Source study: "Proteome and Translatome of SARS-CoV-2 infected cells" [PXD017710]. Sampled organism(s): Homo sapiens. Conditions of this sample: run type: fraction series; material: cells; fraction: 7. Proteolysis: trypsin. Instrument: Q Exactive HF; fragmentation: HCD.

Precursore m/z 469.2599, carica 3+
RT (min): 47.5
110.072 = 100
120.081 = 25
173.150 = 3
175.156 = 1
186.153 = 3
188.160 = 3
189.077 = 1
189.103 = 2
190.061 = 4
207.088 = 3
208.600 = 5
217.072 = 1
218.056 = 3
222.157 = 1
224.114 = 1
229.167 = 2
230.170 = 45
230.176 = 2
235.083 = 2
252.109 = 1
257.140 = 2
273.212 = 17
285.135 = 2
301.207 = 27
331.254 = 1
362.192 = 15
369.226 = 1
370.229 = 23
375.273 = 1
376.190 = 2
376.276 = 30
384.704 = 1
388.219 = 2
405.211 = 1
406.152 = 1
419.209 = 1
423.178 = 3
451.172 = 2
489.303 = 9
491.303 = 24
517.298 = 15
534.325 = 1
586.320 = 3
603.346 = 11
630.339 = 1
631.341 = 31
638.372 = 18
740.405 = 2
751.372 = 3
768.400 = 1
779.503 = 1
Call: (tmt)-AS(-h2o)FNHFDK(tmt) [90%]
Modifications: a TMT 6/10/11-plex tag on the N-terminus, dehydration on S2 and a TMT 6/10/11-plex tag on K8; Formula: C60[13C]8H98N14[15N]2O16; Monoisotopic mass: 1404.7556 Da; Precursor error: +1.6 ppm; Intensity explained: 84%; Bonds covered: 7 of 7; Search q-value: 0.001; Neutral mass: 1404.758 Da; Order taken from the database: none
Annotated peaks: Imm-H = 110.07 | Imm-F = 120.08 | internal-NH-28 = 224.11 | whole tag = 230.17 | internal-NH = 252.11 | internal-HF-28 = 257.14 | a1 = 273.21 | internal-HF = 285.14 | b1 = 301.21 | b2 = 370.23 | b5-17^2+ = 376.19 | y1 = 376.28 | b5^2+ = 384.70 | y4^2+ = 388.22 | a3 = 489.30 | y2 = 491.30 | b3 = 517.30 | a4 = 603.35 | b4 = 631.34 | y3 = 638.37 | a5 = 740.41 | b5-17 = 751.37 | b5 = 768.40